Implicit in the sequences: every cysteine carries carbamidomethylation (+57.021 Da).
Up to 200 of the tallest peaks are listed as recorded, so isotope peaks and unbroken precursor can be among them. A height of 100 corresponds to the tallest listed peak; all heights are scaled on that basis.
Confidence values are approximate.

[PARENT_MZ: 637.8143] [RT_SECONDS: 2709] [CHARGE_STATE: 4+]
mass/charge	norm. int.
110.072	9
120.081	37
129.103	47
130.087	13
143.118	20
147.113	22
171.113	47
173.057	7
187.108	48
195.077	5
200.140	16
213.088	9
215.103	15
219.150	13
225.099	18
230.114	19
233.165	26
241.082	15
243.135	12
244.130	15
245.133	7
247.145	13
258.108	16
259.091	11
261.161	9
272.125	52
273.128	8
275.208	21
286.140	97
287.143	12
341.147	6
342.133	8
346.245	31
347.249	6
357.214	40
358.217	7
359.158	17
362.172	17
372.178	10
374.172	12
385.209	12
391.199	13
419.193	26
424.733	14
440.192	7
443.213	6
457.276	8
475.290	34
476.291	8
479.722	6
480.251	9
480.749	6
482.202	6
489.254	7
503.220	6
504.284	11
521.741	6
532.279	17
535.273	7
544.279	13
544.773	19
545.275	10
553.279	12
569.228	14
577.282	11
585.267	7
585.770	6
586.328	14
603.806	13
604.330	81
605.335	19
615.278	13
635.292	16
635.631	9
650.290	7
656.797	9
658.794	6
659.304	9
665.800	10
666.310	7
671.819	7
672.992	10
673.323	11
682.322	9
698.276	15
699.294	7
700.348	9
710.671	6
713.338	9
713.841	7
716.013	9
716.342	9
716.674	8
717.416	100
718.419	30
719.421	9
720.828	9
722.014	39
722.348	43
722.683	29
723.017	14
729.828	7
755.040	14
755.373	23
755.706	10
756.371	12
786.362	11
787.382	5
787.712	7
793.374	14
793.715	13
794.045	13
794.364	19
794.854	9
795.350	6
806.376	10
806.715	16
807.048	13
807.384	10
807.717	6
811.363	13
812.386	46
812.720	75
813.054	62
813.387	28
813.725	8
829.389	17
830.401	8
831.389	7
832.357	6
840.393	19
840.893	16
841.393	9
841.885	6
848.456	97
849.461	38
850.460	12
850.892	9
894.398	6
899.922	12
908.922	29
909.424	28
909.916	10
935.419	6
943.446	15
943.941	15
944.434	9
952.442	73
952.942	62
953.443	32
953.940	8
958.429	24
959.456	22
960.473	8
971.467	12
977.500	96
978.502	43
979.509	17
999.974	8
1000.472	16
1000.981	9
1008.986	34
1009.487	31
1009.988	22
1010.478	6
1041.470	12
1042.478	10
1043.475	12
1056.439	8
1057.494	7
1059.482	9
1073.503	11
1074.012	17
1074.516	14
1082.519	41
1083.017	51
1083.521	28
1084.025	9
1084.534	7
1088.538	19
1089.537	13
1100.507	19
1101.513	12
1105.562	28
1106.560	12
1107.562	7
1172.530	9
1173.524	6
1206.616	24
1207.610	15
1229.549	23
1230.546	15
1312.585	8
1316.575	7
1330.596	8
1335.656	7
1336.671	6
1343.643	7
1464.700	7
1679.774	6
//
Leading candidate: IGDVFISHSQEETQEMLEEAKK - confident
Chemical formula: C109H174N28O40S
Intensity explained: 80%
Protein match: Prefoldin subunit 4 (PFDN4, Q9NQP4)
Position in protein: 71-92
Organism: Homo sapiens
Precursor neutral mass: 2547.228 Da
Stretches of unproven order: S9-Q10
Assigned peaks:
ion	m/z
y6	717.416
b3	286.140
y7	848.456
y8	977.500
y5	604.330
y21+++ M+1	812.720
y16++	952.442
y21+++ M+2	813.054
y16++ M+1	952.942
internal-GDV	272.125
y18++ M+1	1083.017
internal-DV-CO	187.108
y1-H2O	129.103
b2	171.113
y21+++	812.386
y8 M+1	978.502
y18+++ M+1	722.348
y18++	1082.519
a4	357.214
y18+++	722.014
y7 M+1	849.461
immonium F	120.081
y4	475.290
y17++	1008.986
y16++ M+2	953.443
y17++ M+1	1009.487
y3	346.245
y6 M+1	718.419
y18+++ M+2	722.683
y15++	908.922
y9	1105.562
y18++ M+2	1083.521
y21+++ M+3	813.387
y15++ M+1	909.424
internal-GDVF	419.193
internal-FI-CO	233.165
y10	1206.616
y19+++ M+1	755.373
y17++ M+2	1009.988
y1	147.113
y2	275.208
a2	143.118
internal-TQ	230.114
y5 M+1	605.335
y14++	840.393
y9-NH3	1088.538
y9-NH3++	544.773
internal-SH	225.099
internal-DVF	362.172
y18-NH3++	1074.012
y8 M+2	979.509
b5	532.279
internal-ETQ	359.158
internal-QE	258.108
y16+++	635.292
y17-NH3++	1000.472
internal-AK	200.140
y14++ M+1	840.893
internal-DV	215.103
y16-H2O++ M+1	943.941
internal-EE-H2O	241.082
y16-H2O++	943.446
y10 M+1	1207.610
y19+++	755.040
y20+++	793.374
y18+++ M+3	723.017
y5-H2O	586.328
y18-NH3++ M+1	1074.516
y7++	424.733
y10++	603.806
internal-VF	247.145
y20+++ M+2	794.045
y20+++ M+1	793.715
y9-NH3 M+1	1089.537
y9-H2O++	544.279
y1-NH3	130.087
internal-VF-CO	219.150
y9 M+1	1106.560
b3 M+1	287.143
y7 M+2	850.460
b4	385.209
internal-EML	374.172
y15-H2O++	899.922
internal-LE	243.135
y9++	553.279
y18-H2O++	1073.503
a5	504.284
internal-EE	259.091
y17+++ M+1	673.323
b14++	786.362
y17+++	672.992
y19+++ M+2	755.706
internal-LEE	372.178
y9-NH3++ M+1	545.275
y14++ M+2	841.393
b15++	850.892
y6 M+2	719.421
internal-FI	261.161
y18++ M+3	1084.025
b13-H2O++	713.338
y8-H2O++	480.251
y17-NH3++ M+1	1000.981
y16+++ M+1	635.631
immonium H	110.072
y17-H2O++	999.974
y4-H2O	457.276
y8-NH3	960.473
internal-GDV M+1	273.128
y16++ M+3	953.940
y4 M+1	476.291
y14-H2O++	831.389
y9 M+2	1107.562
internal-SHSQ	440.192
b13-H2O++ M+1	713.841
internal-ML	245.133
internal-GD	173.057
a4 M+1	358.217
y8++	489.254
y12	1464.700
b12++	671.819
y11	1335.656
internal-HSQE	482.202
y14	1679.774
internal-EMLE	503.220
internal-ETQ-H2O	341.147
internal-LEEA	443.213
y11 M+1	1336.671
y8-H2O++ M+1	480.749
y3 M+1	347.249

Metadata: Sample species: Homo sapiens. The peptide ions were fragmented by HCD.